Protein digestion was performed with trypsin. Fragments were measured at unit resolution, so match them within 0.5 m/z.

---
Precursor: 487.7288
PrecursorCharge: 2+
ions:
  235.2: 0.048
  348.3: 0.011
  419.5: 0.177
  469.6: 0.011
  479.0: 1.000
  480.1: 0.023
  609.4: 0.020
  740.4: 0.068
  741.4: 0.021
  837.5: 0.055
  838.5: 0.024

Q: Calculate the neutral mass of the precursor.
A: 973.443 Da, obtained as 2 × (m/z − 1.00728).

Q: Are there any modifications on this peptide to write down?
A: No, none to report.

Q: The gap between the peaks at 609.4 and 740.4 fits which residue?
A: Taking the difference yields 131.0, in agreement with methionine (M), residue mass 131.0.

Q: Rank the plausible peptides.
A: HPMETGFR
Certainty: 99%

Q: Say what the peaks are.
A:
y5	609.4
y6 +M	740.4
y7 +P	837.5
y7++	419.5
b2 +HP	235.2
b3-H2O	348.3
parent-H2O++	479.0
y6 isotope	741.4
y7 isotope	838.5